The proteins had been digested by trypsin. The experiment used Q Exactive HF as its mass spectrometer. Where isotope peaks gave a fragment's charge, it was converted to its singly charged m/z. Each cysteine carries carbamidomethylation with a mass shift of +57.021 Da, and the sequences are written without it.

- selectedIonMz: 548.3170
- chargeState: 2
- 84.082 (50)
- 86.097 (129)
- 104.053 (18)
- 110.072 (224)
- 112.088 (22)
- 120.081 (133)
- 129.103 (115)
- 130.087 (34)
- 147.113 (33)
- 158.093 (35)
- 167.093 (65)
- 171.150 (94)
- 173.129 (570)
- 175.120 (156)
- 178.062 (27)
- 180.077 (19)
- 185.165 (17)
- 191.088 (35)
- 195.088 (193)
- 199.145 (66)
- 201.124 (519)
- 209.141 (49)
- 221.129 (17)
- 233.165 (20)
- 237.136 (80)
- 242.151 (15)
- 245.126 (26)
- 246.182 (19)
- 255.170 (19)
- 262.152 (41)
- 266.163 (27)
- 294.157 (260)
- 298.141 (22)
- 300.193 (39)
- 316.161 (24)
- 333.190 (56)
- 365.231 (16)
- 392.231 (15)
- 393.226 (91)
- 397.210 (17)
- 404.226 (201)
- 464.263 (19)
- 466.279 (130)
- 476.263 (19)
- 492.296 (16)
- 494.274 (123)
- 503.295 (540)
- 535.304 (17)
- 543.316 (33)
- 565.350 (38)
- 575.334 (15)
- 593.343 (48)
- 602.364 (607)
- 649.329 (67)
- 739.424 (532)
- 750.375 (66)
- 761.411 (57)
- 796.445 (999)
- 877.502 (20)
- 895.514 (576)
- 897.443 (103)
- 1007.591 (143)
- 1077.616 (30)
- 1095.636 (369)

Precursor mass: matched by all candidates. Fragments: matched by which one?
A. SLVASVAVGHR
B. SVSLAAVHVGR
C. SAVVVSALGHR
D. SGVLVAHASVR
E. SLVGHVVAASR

SLVGHVVAASR, candidate E.

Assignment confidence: 99%
Assignments: 796.445 (y8), 602.364 (y6), 895.514 (y9), 173.129 (a2), 503.295 (y5), 739.424 (y7), 201.124 (b2), 1095.636 (prec), 294.157 (internal VGH), 110.072 (H immonium), 404.226 (y4), 195.088 (internal GH), 175.120 (y1), 466.279 (a5), 86.097 (L/I immonium), 494.274 (b5), 171.150 (internal VV-CO), 393.226 (internal VGHV), 237.136 (internal HV), 199.145 (internal VV), 167.093 (internal GH-CO), 333.190 (y3), 209.141 (internal HV-CO), 593.343 (b6), 262.152 (y2), 300.193 (b3), 565.350 (a6), 158.093 (y1-NH3), 245.126 (y2-NH3), 316.161 (y3-NH3), 112.088 (R-NH3 immonium), 877.502 (y9-H2O), 476.263 (b5-H2O), 242.151 (internal VAA), 575.334 (b6-H2O)